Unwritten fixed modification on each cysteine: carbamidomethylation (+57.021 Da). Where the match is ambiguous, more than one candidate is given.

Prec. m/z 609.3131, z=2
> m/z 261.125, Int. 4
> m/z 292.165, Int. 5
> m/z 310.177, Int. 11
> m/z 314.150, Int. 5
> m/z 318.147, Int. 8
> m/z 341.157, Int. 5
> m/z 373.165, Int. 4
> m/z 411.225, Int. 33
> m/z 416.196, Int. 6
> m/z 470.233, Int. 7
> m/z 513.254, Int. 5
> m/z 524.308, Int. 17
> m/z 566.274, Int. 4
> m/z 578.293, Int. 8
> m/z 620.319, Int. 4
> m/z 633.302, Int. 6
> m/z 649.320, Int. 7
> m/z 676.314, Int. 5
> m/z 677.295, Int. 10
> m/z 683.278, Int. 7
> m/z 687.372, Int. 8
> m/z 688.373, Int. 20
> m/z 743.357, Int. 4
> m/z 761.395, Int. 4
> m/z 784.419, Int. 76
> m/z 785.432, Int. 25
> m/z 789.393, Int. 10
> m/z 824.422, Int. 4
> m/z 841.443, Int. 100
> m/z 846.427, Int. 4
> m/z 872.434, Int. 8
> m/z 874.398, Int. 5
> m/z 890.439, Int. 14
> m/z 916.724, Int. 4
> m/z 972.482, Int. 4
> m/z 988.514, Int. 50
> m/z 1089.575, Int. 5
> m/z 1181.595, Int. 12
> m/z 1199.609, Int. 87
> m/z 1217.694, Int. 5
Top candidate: QTFGPYLTYK
Conf.: near certain
Modifications: none; Calculated mass: 1216.6128 Da; Precursor error: -1.0 ppm; Matched intensity: 61%; Source protein: Alginate export (SAMN05444388_102158, A0A1M5ILD4); Residues: 217-226; Observed mass: 1216.612 Da; Residues whose order the peaks leave open: Y9-K10
Identified fragments:
> m/z 261.125, Int. 4 PY internal
> m/z 292.165, Int. 5 y2-H2O
> m/z 310.177, Int. 11 y2
> m/z 314.150, Int. 5 n/a
> m/z 318.147, Int. 8 GPY internal
> m/z 341.157, Int. 5 n/a
> m/z 373.165, Int. 4 n/a
> m/z 411.225, Int. 33 y3
> m/z 416.196, Int. 6 b4-H2O
> m/z 470.233, Int. 7 n/a
> m/z 513.254, Int. 5 b5-H2O
> m/z 524.308, Int. 17 y4
> m/z 566.274, Int. 4 n/a
> m/z 578.293, Int. 8 n/a
> m/z 620.319, Int. 4 n/a
> m/z 633.302, Int. 6 n/a
> m/z 649.320, Int. 7 n/a
> m/z 676.314, Int. 5 b6-H2O
> m/z 677.295, Int. 10 b6-NH3
> m/z 683.278, Int. 7 n/a
> m/z 687.372, Int. 8 y5
> m/z 688.373, Int. 20 n/a
> m/z 743.357, Int. 4 n/a
> m/z 761.395, Int. 4 n/a
> m/z 784.419, Int. 76 y6
> m/z 785.432, Int. 25 n/a
> m/z 789.393, Int. 10 b7-H2O
> m/z 824.422, Int. 4 y7-NH3
> m/z 841.443, Int. 100 y7
> m/z 846.427, Int. 4 n/a
> m/z 872.434, Int. 8 n/a
> m/z 874.398, Int. 5 n/a
> m/z 890.439, Int. 14 b8-H2O
> m/z 916.724, Int. 4 n/a
> m/z 972.482, Int. 4 n/a
> m/z 988.514, Int. 50 y8
> m/z 1089.575, Int. 5 y9
> m/z 1181.595, Int. 12 n/a
> m/z 1199.609, Int. 87 n/a
> m/z 1217.694, Int. 5 n/a

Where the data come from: The sample is from Flavobacterium johnsoniae. Peptides were generated by digestion with trypsin. The measurements were made on timsTOF Pro.